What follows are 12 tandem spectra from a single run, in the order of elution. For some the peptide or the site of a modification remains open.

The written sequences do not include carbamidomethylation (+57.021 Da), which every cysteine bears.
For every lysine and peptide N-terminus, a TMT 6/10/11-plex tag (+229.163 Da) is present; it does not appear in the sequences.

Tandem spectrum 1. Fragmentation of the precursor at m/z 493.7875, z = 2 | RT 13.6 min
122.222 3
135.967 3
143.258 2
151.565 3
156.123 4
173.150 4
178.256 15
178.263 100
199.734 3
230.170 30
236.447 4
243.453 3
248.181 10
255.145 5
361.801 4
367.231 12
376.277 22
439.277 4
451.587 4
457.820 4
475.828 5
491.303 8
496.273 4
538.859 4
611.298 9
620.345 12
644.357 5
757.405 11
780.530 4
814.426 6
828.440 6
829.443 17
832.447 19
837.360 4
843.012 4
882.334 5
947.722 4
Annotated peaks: none
Proposed peptides: not identified
Measured neutral mass: 985.560 Da

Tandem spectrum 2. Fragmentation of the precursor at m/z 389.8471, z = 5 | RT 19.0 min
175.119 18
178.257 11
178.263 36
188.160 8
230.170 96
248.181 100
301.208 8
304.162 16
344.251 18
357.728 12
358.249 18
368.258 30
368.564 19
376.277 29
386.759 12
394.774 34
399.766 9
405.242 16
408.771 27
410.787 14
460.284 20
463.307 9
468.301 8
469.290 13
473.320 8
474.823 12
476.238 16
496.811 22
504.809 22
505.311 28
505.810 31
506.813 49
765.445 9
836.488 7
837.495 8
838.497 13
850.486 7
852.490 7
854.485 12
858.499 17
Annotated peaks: 376.28 = y1 +K; 410.79 = y3++ +SK; 468.30 = y4++ +D; 496.81 = y5++ +G; 301.21 = b1 +A; 358.25 = b3++ +GK; 408.77 = b4++ +T; 505.81 = b6++ +HG; 399.77 = b4-H2O++; 230.17 = whole tag
Proposed peptides:
  AGKTHGDSKK (probable)
Modified residues: only the fixed ones
Error: +3.2 ppm
Measured neutral mass: 1944.199 Da
Residues whose order the peaks leave open: G2-K3, S8-K9

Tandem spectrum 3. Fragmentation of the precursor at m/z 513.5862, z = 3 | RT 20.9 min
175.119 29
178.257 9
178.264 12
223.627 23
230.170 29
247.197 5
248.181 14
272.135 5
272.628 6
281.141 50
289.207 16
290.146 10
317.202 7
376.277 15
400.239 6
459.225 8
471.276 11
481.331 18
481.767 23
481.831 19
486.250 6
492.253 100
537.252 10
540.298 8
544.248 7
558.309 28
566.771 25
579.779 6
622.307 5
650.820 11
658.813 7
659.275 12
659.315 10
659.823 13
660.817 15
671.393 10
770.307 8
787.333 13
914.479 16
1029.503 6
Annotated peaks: 175.12 = y1 +R; 290.15 = y2 +D; 223.63 = y3++ +R; 281.14 = y4++ +D; 459.23 = y7++ +LQD; 317.20 = b1 +S; 622.31 = b4 +MSS; 272.14 = y2-H2O; 544.25 = y4-NH3; 272.63 = y4-NH3++; 659.28 = y5-NH3; 787.33 = y6-NH3; 537.25 = y9-H2O++; 289.21 = a1; 230.17 = whole tag
Proposed peptides:
  SMSSLQDDRDR (favoured)
  SM(+15.99)ASLQDDRDR (outside chance)
Measured neutral mass: 1537.737 Da

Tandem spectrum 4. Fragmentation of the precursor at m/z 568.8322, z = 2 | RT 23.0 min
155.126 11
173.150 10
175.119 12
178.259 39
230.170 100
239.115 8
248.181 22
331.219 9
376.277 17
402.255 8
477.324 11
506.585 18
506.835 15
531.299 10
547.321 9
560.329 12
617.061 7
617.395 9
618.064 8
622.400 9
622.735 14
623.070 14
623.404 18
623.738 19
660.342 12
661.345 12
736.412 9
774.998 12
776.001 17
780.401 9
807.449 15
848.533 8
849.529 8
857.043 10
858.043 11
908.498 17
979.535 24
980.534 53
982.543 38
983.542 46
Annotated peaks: none
Proposed peptides: unknown
Measured neutral mass: 1135.650 Da

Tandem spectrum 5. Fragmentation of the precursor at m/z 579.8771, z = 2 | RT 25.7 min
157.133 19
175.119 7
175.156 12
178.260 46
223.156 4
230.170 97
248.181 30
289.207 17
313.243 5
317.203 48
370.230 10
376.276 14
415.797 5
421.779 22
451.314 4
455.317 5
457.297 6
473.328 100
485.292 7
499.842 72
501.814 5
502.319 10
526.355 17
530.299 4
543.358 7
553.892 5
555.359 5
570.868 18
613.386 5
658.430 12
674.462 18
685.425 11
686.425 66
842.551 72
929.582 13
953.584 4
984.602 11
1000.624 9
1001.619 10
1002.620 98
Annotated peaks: none
Proposed peptides: none found
Measured neutral mass: 1157.740 Da

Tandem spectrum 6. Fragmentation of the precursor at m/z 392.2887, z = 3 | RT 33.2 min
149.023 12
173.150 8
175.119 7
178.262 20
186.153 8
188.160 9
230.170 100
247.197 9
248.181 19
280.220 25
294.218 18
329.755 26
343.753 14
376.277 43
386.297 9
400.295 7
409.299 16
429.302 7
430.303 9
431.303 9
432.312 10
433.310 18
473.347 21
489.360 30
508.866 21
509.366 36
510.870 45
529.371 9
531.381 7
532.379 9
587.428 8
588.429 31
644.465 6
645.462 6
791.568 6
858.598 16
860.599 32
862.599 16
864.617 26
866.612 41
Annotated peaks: none
Proposed peptides: not identified
Measured neutral mass: 1173.844 Da

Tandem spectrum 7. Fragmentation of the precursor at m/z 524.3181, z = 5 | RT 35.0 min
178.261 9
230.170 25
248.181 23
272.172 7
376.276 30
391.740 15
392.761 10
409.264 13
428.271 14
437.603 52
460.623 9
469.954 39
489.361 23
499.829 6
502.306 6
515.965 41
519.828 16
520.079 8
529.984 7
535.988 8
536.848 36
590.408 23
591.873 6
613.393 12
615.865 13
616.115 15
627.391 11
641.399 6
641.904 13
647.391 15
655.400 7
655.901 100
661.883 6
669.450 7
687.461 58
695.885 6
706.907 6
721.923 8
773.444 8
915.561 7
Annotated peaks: none
Proposed peptides: unidentified
Measured neutral mass: 2616.554 Da

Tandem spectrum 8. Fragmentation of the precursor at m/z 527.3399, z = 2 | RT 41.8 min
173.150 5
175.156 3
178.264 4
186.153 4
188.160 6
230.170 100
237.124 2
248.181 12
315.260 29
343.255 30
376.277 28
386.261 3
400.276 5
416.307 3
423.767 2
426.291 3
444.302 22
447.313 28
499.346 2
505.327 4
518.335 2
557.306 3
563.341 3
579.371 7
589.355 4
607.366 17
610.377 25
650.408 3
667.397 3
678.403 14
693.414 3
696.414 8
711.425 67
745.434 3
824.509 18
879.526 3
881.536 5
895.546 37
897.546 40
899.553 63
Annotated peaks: none
Proposed peptides: unidentified
Measured neutral mass: 1052.665 Da

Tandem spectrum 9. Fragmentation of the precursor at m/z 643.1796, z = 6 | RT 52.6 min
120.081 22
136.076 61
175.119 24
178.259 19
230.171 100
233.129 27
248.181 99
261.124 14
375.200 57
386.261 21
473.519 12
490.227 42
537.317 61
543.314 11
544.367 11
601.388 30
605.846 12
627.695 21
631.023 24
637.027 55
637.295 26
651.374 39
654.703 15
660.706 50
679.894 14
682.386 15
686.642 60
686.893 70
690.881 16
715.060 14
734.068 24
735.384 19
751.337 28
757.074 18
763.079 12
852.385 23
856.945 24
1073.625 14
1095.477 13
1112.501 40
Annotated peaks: none
Proposed peptides: not identified
Measured neutral mass: 3853.034 Da

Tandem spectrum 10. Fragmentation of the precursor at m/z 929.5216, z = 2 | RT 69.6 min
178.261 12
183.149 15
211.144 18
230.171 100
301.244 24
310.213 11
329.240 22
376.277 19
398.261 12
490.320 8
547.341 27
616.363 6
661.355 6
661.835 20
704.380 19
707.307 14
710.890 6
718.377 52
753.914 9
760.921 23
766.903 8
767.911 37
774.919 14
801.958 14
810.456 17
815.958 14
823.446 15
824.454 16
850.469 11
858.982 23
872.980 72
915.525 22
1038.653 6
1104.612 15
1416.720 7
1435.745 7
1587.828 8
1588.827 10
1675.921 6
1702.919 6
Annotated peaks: none
Proposed peptides: unidentified
Measured neutral mass: 1857.029 Da

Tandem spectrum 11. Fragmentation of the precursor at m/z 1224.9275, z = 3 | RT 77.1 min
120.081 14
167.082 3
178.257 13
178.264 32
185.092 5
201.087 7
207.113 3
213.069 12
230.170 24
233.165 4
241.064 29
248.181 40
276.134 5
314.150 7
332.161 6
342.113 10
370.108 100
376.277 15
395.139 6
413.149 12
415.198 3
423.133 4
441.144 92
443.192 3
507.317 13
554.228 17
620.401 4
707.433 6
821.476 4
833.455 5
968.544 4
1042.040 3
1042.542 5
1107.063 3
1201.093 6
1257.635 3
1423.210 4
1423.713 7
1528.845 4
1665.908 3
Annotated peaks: none
Proposed peptides: unassigned
Measured neutral mass: 3671.761 Da

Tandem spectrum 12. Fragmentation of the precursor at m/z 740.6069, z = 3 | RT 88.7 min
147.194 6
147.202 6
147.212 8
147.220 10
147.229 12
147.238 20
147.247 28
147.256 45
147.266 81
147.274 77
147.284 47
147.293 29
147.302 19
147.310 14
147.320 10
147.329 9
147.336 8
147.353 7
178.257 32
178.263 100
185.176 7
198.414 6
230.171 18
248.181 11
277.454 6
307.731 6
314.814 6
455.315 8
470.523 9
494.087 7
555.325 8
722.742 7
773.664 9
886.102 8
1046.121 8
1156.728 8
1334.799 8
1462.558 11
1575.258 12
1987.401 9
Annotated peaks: none
Proposed peptides: no peptide assigned
Measured neutral mass: 2218.799 Da

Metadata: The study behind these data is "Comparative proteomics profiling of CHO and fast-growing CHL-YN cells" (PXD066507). Source organism: Cricetulus griseus. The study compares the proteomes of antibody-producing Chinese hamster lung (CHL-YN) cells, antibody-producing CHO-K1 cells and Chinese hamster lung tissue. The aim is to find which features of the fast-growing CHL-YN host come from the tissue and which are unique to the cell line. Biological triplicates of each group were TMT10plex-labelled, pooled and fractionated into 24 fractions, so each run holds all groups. Recorded for this sample: tmt channels: CHO-K1-IgG cells, CHL-YN-IgG cells, lung tissue (triplicates); fraction: 24. Protein digestion was performed with trypsin. MS2 spectra: HCD, acquired on Orbitrap Fusion Lumos.